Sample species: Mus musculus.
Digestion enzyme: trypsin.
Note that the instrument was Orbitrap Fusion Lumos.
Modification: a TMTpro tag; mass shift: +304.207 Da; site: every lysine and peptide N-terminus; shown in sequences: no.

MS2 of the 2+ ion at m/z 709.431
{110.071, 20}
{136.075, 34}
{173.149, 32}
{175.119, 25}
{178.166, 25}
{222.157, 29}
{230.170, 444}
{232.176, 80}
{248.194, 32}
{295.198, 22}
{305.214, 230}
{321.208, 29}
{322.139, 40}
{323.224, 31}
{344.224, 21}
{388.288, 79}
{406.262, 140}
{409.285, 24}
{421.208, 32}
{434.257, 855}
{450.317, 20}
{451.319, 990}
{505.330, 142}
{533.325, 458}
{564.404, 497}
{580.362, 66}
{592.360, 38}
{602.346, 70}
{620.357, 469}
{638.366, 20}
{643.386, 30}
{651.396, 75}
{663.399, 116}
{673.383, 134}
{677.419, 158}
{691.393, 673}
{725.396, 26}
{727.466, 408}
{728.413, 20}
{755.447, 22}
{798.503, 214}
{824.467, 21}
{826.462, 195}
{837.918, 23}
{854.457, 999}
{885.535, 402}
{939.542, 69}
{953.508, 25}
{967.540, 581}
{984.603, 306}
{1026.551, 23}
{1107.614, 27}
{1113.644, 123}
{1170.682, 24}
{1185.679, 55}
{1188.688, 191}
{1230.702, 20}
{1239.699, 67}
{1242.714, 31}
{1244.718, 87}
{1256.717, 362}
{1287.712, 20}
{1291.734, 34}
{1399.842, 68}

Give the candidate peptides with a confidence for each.
EVSAYIK
ID confidence: 0.99
Could also be: none

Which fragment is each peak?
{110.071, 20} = n/a
{136.075, 34} = imm(Y)
{173.149, 32} = n/a
{175.119, 25} = n/a
{178.166, 25} = n/a
{222.157, 29} = n/a
{230.170, 444} = n/a
{232.176, 80} = n/a
{248.194, 32} = n/a
{295.198, 22} = n/a
{305.214, 230} = cleaved tag
{321.208, 29} = n/a
{322.139, 40} = int(SAY)
{323.224, 31} = n/a
{344.224, 21} = n/a
{388.288, 79} = n/a
{406.262, 140} = a1
{409.285, 24} = n/a
{421.208, 32} = int(VSAY)
{434.257, 855} = b1
{450.317, 20} = n/a
{451.319, 990} = y1
{505.330, 142} = a2
{533.325, 458} = b2
{564.404, 497} = y2
{580.362, 66} = n/a
{592.360, 38} = a3
{602.346, 70} = b3-H2O
{620.357, 469} = b3
{638.366, 20} = n/a
{643.386, 30} = n/a
{651.396, 75} = n/a
{663.399, 116} = a4
{673.383, 134} = b4-H2O
{677.419, 158} = n/a
{691.393, 673} = b4
{725.396, 26} = n/a
{727.466, 408} = y3
{728.413, 20} = n/a
{755.447, 22} = n/a
{798.503, 214} = y4
{824.467, 21} = n/a
{826.462, 195} = a5
{837.918, 23} = n/a
{854.457, 999} = b5
{885.535, 402} = y5
{939.542, 69} = a6
{953.508, 25} = n/a
{967.540, 581} = b6
{984.603, 306} = y6
{1026.551, 23} = n/a
{1107.614, 27} = n/a
{1113.644, 123} = n/a
{1170.682, 24} = n/a
{1185.679, 55} = n/a
{1188.688, 191} = n/a
{1230.702, 20} = n/a
{1239.699, 67} = n/a
{1242.714, 31} = n/a
{1244.718, 87} = n/a
{1256.717, 362} = n/a
{1287.712, 20} = n/a
{1291.734, 34} = n/a
{1399.842, 68} = n/a

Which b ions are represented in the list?
b1, b2, b3, b4, b5 and b6.

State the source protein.
Elongation factor 1-alpha 2 (Eef1a2, P62631), residues 173 to 179.

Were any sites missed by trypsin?
None present.

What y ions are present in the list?
y1, y2, y3, y4, y5 and y6.